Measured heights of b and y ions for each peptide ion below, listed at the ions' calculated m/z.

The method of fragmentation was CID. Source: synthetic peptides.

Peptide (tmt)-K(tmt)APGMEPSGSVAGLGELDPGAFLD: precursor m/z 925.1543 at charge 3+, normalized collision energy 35
peak 536.815 I=5 [b6^2]
peak 587.428 I=2 [b1]
peak 619.309 I=23 [y6]
peak 628.857 I=1 [b8^2]
peak 657.368 I=1 [b9^2]
peak 658.465 I=1 [b2]
peak 700.884 I=3 [b10^2]
peak 734.336 I=13 [y7]
peak 750.418 I=11 [b11^2]
peak 755.518 I=2 [b3]
peak 785.937 I=12 [b12^2]
peak 812.539 I=2 [b4]
peak 814.448 I=5 [b13^2]
peak 847.420 I=9 [y8]
peak 870.990 I=40 [b14^2]
peak 899.500 I=6 [b15^2]
peak 964.022 I=11 [b16^2]
peak 976.462 I=1 [y9]
peak 1020.564 I=41 [b17^2]
peak 1033.484 I=10 [y10]
peak 1078.077 I=100 [b18^2]
peak 1126.604 I=2 [b19^2]
peak 1146.568 I=2 [y11]
peak 1155.114 I=3 [b20^2]
peak 1169.675 I=1 [b7]
peak 1190.633 I=22 [b21^2]
peak 1203.589 I=3 [y12]
peak 1264.167 I=12 [b22^2]
peak 1274.626 I=3 [y13]

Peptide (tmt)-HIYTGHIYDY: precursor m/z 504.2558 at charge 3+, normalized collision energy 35
peak 182.081 I=13 [y1]
peak 240.660 I=2 [b2^2]
peak 297.108 I=12 [y2]
peak 322.192 I=7 [b3^2]
peak 367.229 I=13 [b1]
peak 372.716 I=1 [b4^2]
peak 434.695 I=7 [y7^2]
peak 460.171 I=9 [y3]
peak 469.756 I=29 [b6^2]
peak 480.313 I=13 [b2]
peak 526.298 I=36 [b7^2]
peak 573.255 I=5 [y4]
peak 607.830 I=26 [b8^2]
peak 643.377 I=3 [b3]
peak 665.343 I=100 [b9^2]
peak 767.336 I=1 [y6]
peak 868.384 I=10 [y7]
peak 1031.447 I=3 [y8]

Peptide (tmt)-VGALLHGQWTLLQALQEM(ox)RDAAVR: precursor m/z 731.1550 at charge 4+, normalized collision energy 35
peak 386.260 I=5 [b2]
peak 410.766 I=29 [b6^2]
peak 416.262 I=24 [y4]
peak 417.716 I=5 [y7^2]
peak 439.276 I=19 [b7^2]
peak 457.297 I=10 [b3]
peak 503.306 I=52 [b8^2]
peak 570.381 I=33 [b4]
peak 596.345 I=19 [b9^2]
peak 638.327 I=19 [y11^2]
peak 646.869 I=10 [b10^2]
peak 682.358 I=10 [y17^3]
peak 683.465 I=71 [b5]
peak 702.357 I=14 [y12^2]
peak 703.411 I=14 [b11^2]
peak 747.052 I=43 [y19^3]
peak 758.899 I=19 [y13^2]
peak 759.953 I=14 [b12^2]
peak 815.441 I=24 [y14^2]
peak 820.524 I=10 [b6]
peak 823.983 I=10 [b13^2]
peak 834.425 I=29 [y7]
peak 836.119 I=48 [b20^3]
peak 859.798 I=29 [b21^3]
peak 865.965 I=24 [y15^2]
peak 877.546 I=10 [b7]
peak 883.478 I=10 [b22^3]
peak 916.043 I=10 [b15^2]
peak 959.004 I=24 [y16^2]
peak 1023.033 I=24 [y17^2]
peak 1044.594 I=5 [b17^2]
peak 1051.544 I=100 [y18^2]
peak 1120.074 I=5 [y19^2]

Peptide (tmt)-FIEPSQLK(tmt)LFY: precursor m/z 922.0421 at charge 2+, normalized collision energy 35
peak 329.150 I=1 [y2]
peak 377.239 I=30 [b1]
peak 442.234 I=2 [y3]
peak 490.323 I=26 [b2]
peak 612.863 I=3 [y8^2]
peak 619.365 I=73 [b3]
peak 701.429 I=71 [b8^2]
peak 716.418 I=3 [b4]
peak 757.971 I=87 [b9^2]
peak 799.492 I=15 [y4]
peak 803.450 I=4 [b5]
peak 831.505 I=77 [b10^2]
peak 912.576 I=13 [y5]
peak 931.509 I=6 [b6]
peak 1040.634 I=4 [y6]
peak 1044.593 I=12 [b7]
peak 1127.666 I=4 [y7]
peak 1224.719 I=100 [y8]
peak 1353.762 I=27 [y9]
peak 1466.846 I=20 [y10]

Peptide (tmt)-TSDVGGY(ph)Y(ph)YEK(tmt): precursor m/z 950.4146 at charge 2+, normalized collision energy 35
peak 331.218 I=7 [b1]
peak 376.276 I=35 [y1]
peak 418.250 I=8 [b2]
peak 505.318 I=7 [y2]
peak 533.277 I=100 [b3]
peak 577.724 I=1 [y5^2]
peak 632.345 I=42 [b4]
peak 634.746 I=3 [y7^2]
peak 668.382 I=6 [y3]
peak 684.280 I=2 [y8^2]
peak 689.367 I=18 [b5]
peak 746.388 I=8 [b6]
peak 785.309 I=2 [y10^2]
peak 911.411 I=92 [y4]
peak 989.418 I=3 [b7]
peak 1154.441 I=3 [y5]
peak 1211.462 I=15 [y6]
peak 1232.448 I=2 [b8]
peak 1268.484 I=67 [y7]
peak 1367.552 I=52 [y8]
peak 1395.511 I=4 [b9]
peak 1482.579 I=7 [y9]
peak 1524.553 I=16 [b10]
peak 1569.611 I=8 [y10]

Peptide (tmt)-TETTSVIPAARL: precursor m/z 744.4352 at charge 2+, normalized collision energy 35
peak 288.203 I=2 [y2]
peak 331.218 I=11 [b1]
peak 359.240 I=2 [y3]
peak 413.761 I=7 [y8^2]
peak 430.277 I=1 [y4]
peak 460.260 I=29 [b2]
peak 527.330 I=52 [y5]
peak 561.308 I=13 [b3]
peak 579.330 I=3 [y11^2]
peak 640.414 I=21 [y6]
peak 662.356 I=14 [b4]
peak 678.888 I=70 [b11^2]
peak 739.482 I=5 [y7]
peak 749.388 I=11 [b5]
peak 826.515 I=19 [y8]
peak 848.456 I=49 [b6]
peak 927.562 I=24 [y9]
peak 961.540 I=100 [b7]
peak 1028.610 I=43 [y10]
peak 1058.593 I=1 [b8]
peak 1129.630 I=4 [b9]
peak 1157.652 I=23 [y11]
peak 1200.667 I=4 [b10]

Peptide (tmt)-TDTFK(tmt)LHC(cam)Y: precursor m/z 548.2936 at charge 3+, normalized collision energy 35
peak 296.631 I=1 [y4^2]
peak 331.218 I=1 [b1]
peak 342.112 I=34 [y2]
peak 446.245 I=24 [b2]
peak 475.260 I=3 [y5^2]
peak 479.171 I=62 [y3]
peak 526.313 I=38 [b5^2]
peak 582.855 I=82 [b6^2]
peak 592.255 I=5 [y4]
peak 599.318 I=31 [y7^2]
peak 651.385 I=100 [b7^2]
peak 694.361 I=1 [b4]

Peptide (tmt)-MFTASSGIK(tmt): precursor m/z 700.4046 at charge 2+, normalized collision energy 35
peak 317.210 I=1 [y4^2]
peak 361.211 I=41 [b1]
peak 376.276 I=77 [y1]
peak 489.360 I=20 [y2]
peak 508.279 I=38 [b2]
peak 546.381 I=42 [y3]
peak 609.327 I=43 [b3]
peak 633.413 I=41 [y4]
peak 680.364 I=43 [b4]
peak 720.445 I=57 [y5]
peak 767.396 I=36 [b5]
peak 791.482 I=57 [y6]
peak 854.428 I=24 [b6]
peak 892.530 I=60 [y7]
peak 911.449 I=35 [b7]
peak 1024.533 I=53 [b8]
peak 1039.599 I=100 [y8]

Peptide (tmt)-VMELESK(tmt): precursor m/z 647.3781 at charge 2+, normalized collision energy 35
peak 329.239 I=48 [b1]
peak 376.276 I=21 [y1]
peak 460.279 I=32 [b2]
peak 463.308 I=84 [y2]
peak 589.322 I=74 [b3]
peak 592.350 I=43 [y3]
peak 702.406 I=31 [b4]
peak 705.434 I=70 [y4]
peak 831.448 I=64 [b5]
peak 834.477 I=40 [y5]
peak 918.480 I=16 [b6]
peak 965.518 I=100 [y6]

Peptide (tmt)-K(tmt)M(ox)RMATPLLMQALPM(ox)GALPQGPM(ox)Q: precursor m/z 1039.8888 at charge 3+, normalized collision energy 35
peak 391.165 I=2 [y3]
peak 448.186 I=4 [y4]
peak 645.875 I=3 [b7^2]
peak 673.297 I=30 [y6]
peak 758.959 I=2 [b9^2]
peak 786.381 I=5 [y7]
peak 824.479 I=4 [b10^2]
peak 857.419 I=2 [y8]
peak 888.509 I=5 [b11^2]
peak 914.440 I=1 [y9]
peak 924.027 I=17 [b12^2]
peak 980.569 I=61 [b13^2]
peak 1021.605 I=2 [b4]
peak 1102.613 I=4 [b15^2]
peak 1131.124 I=2 [b16^2]
peak 1158.528 I=18 [y11]
peak 1166.643 I=20 [b17^2]
peak 1192.601 I=8 [y22^2]
peak 1193.690 I=2 [b6]
peak 1223.185 I=100 [b18^2]
peak 1271.612 I=3 [y12]
peak 1290.743 I=4 [b7]
peak 1335.740 I=20 [b20^2]
peak 1342.649 I=1 [y13]
peak 1364.251 I=11 [b21^2]
peak 1960.131 I=1 [b13]

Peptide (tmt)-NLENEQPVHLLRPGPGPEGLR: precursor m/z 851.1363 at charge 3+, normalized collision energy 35
peak 344.213 I=10 [b1]
peak 345.224 I=16 [y3]
peak 457.297 I=10 [b2]
peak 518.288 I=3 [y10^2]
peak 571.320 I=3 [y5]
peak 574.830 I=3 [y11^2]
peak 586.340 I=18 [b3]
peak 628.341 I=2 [y6]
peak 631.372 I=3 [y12^2]
peak 645.836 I=18 [b9^2]
peak 699.902 I=8 [y13^2]
peak 700.383 I=13 [b4]
peak 702.378 I=10 [b10^2]
peak 725.394 I=7 [y7]
peak 749.436 I=5 [y14^2]
peak 758.920 I=6 [b11^2]
peak 782.416 I=4 [y8]
peak 797.962 I=26 [y15^2]
peak 829.425 I=100 [b5]
peak 836.970 I=19 [b12^2]
peak 861.992 I=13 [y16^2]
peak 879.468 I=40 [y9]
peak 885.497 I=2 [b13^2]
peak 914.007 I=5 [b14^2]
peak 926.513 I=8 [y17^2]
peak 957.484 I=27 [b6]
peak 962.534 I=1 [b15^2]
peak 983.534 I=17 [y18^2]
peak 991.044 I=5 [b16^2]
peak 1035.569 I=1 [y10]
peak 1039.571 I=12 [b17^2]
peak 1048.056 I=19 [y19^2]
peak 1054.537 I=4 [b7]
peak 1104.598 I=60 [y20^2]
peak 1132.603 I=14 [b19^2]
peak 1148.653 I=2 [y11]
peak 1153.605 I=22 [b8]
peak 1189.145 I=35 [b20^2]
peak 1290.664 I=3 [b9]
peak 1403.748 I=2 [b10]
peak 1516.832 I=3 [b11]
peak 1672.933 I=2 [b12]